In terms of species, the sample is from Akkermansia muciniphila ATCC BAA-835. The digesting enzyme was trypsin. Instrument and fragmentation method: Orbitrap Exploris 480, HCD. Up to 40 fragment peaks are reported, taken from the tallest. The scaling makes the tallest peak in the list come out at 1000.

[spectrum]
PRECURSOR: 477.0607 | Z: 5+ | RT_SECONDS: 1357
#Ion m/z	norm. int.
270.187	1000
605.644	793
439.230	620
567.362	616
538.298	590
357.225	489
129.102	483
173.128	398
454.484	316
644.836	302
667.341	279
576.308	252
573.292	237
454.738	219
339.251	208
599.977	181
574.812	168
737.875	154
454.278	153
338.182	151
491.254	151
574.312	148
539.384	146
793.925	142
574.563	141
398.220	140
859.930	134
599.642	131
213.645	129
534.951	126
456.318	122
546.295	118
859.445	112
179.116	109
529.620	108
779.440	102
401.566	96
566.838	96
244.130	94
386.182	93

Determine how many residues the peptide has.
Number of residues: 20.

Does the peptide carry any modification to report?
No.

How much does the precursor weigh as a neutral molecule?
2380.267 Da, obtained as 5 × (m/z − 1.00728).

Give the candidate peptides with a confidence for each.
SLRPLPDKWHGLADKEVTYR
Reliability: 0.99
Next best: nothing close

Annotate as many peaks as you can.
173.128 is a2 | 179.116 is b3^2 | 244.130 is int. DK | 338.182 is y2 | 357.225 is b3 | 398.220 is y6^2 | 439.230 is y3 | 454.278 is b4 | 491.254 is y8^2 | 529.620 is b14^3 | 534.951 is y13^3 | 538.298 is y4 | 567.362 is b5 | 573.292 is y14^3 | 576.308 is y10^2 | 605.644 is y15^3 | 644.836 is y11^2 | 667.341 is y5 | 737.875 is y12^2 | 779.440 is b7 | 793.925 is b14^2